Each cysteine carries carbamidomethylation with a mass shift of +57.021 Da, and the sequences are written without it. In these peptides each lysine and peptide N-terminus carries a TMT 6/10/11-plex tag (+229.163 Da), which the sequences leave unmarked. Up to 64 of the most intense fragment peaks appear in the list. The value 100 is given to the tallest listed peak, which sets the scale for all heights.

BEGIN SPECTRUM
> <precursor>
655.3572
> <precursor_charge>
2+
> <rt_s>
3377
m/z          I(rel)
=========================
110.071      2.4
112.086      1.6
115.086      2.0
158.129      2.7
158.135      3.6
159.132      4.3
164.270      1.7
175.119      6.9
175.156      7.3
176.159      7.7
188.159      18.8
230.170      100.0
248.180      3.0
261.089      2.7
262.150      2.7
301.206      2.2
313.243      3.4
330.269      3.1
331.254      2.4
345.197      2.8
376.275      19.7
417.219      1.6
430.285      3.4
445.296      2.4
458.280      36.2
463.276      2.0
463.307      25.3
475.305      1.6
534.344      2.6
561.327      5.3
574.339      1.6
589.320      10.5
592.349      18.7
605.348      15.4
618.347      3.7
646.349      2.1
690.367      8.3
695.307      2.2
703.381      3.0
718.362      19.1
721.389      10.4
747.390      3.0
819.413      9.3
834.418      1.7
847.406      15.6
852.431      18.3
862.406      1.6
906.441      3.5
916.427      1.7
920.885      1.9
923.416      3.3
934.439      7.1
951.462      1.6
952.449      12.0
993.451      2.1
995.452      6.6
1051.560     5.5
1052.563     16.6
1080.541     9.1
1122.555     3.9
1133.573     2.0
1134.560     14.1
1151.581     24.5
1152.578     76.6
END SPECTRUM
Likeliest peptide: N(+0.98)LMEESK
Probability: 65%
Could also be: N(+0.98)MLEESK (10%); something else (25%)
These differ by one swap of neighbours.
Precursor neutral mass: 1308.700 Da
Annotation for the first candidate:
whole tag	230.170
b1	345.197
y1	376.275
a2	430.285
y2-18	445.296
b2	458.280
y2	463.307
a3	561.327
y3-18	574.339
b3	589.320
y3	592.349
p-18^2	646.349
a4	690.367
y4-18	703.381
b4	718.362
y4	721.389
a5	819.413
y5-18	834.418
b5	847.406
y5	852.431
a6	906.441
b6-18	916.427
b6	934.439

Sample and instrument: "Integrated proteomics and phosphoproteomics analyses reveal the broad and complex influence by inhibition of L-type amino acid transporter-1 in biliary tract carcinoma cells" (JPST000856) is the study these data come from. The material is from Homo sapiens. Cells treated with JPH203 for 1 day; proteins digested, TMT-labelled, phosphopeptides enriched by immobilized metal affinity chromatography (IMAC) or whole proteome analysed; fractionated; LC-MS/MS on Q Exactive with MS2-based TMT quantitation. For digestion, trypsin was used. The peptides were measured on Q Exactive.